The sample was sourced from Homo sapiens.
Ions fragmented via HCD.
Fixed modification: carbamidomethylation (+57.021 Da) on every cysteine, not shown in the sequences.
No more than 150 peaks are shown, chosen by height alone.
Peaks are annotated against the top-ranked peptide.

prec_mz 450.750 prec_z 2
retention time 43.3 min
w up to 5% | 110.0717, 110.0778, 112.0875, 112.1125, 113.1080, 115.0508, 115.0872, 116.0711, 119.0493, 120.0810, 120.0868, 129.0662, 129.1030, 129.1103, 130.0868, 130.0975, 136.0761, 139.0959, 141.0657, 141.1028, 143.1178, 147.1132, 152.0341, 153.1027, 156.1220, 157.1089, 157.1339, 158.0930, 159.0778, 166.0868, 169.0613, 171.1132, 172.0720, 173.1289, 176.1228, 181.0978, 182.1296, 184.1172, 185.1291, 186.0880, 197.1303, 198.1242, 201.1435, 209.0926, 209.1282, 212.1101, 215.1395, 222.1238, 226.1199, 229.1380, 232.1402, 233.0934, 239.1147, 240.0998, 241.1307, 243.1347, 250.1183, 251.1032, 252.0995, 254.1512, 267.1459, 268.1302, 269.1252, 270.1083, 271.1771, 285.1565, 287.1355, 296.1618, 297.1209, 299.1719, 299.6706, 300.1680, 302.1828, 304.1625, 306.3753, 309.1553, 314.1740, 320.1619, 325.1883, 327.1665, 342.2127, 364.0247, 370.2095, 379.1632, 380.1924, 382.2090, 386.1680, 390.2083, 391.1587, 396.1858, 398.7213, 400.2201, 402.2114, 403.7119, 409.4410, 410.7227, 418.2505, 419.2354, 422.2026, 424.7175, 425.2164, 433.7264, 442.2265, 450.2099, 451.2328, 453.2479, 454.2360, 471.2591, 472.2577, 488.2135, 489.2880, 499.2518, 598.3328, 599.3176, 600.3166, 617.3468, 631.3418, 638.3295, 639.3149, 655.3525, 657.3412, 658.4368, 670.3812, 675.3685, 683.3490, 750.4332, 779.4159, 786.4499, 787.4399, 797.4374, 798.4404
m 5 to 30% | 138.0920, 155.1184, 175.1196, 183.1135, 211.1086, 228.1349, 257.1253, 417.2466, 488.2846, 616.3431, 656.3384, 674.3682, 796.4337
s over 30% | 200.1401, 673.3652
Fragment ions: 673.3652 = y6+; 200.1401 = a2+; 674.3682 = y6+ isotope; 175.1196 = y1+; 488.2846 = y4+; 228.1349 = b2+; 616.3431 = y5+; 417.2466 = y3+; 257.1253 = GQA internal; 656.3384 = y6-NH3+; 211.1086 = b2-NH3+; 599.3176 = y5-NH3+; 304.1625 = y2+; 186.0880 = GQ internal; 201.1435 = a2+ isotope; 489.2880 = y4+ isotope; 598.3328 = y5-H2O+; 471.2591 = y4-NH3+; 287.1355 = y2-NH3+; 675.3685 = y6+ 2nd isotope; 268.1302 = b3-NH3+; 158.0930 = y1-NH3+; 400.2201 = y3-NH3+; 786.4499 = y7+; 617.3468 = y5+ isotope; 185.1291 = AL internal; 285.1565 = b3+; 655.3525 = y6-H2O+; 243.1347 = LE internal; 299.6706 = y5-H2O++; 418.2505 = y3+ isotope; 657.3412 = y6-NH3+ isotope; 299.1719 = LGQ internal; 600.3166 = y5-NH3+ isotope; 171.1132 = LG internal; 157.1089 = y1-H2O+; 157.1339 = AL-CO internal; 370.2095 = LGQA internal; 229.1380 = b2+ isotope; 112.0875 = R-NH3 immonium; 296.1618 = ALE-H2O internal; 215.1395 = LE-CO internal; 396.1858 = b4-NH3+; 314.1740 = ALE internal; 143.1178 = LG-CO internal; 267.1459 = b3-H2O+; 176.1228 = y1+ isotope; 212.1101 = b2-NH3+ isotope
Plausible peptides:
1. NLGQALER	99%
Mods: none | Molecular formula: C37H65N13O13 | Monoisotopic mass: 899.4825 Da | Share of listed intensity explained: 71% | Bonds covered: 7 of 7 | Protein: THO complex subunit 2 (THOC2, Q8NI27) | Location: 1139-1146 | Measured neutral mass: 899.485 Da | Order taken from the database: none